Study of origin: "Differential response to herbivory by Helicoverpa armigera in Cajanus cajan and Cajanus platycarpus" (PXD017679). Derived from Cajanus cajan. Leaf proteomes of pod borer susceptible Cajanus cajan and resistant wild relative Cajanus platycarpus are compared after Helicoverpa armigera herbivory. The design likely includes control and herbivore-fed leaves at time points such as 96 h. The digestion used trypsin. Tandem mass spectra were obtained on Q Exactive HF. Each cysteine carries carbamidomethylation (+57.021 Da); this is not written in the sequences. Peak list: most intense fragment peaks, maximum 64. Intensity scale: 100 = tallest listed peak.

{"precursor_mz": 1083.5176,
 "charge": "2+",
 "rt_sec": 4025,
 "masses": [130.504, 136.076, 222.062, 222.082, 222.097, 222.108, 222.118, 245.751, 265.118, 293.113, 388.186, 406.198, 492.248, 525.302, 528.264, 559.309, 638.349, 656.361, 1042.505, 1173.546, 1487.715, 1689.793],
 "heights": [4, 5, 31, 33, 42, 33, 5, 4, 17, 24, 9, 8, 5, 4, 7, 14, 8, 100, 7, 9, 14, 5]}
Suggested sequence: EYLATTGSGIMEEQPPESVK
Probability: 90%
PTMs: none | Precursor mass error: +0.4 ppm | Bond coverage: 8 of 19 | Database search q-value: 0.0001 | Protein's organism: Cajanus cajan | Neutral mass: 2165.021 Da
Peak labels: 559.309 y5; 656.361 y6; 1042.505 y9; 1173.546 y10; 1487.715 y14; 1689.793 y16; 293.113 b2; 406.198 b3; 638.349 y6-H2O; 388.186 b3-H2O; 265.118 a2; 136.076 immonium Y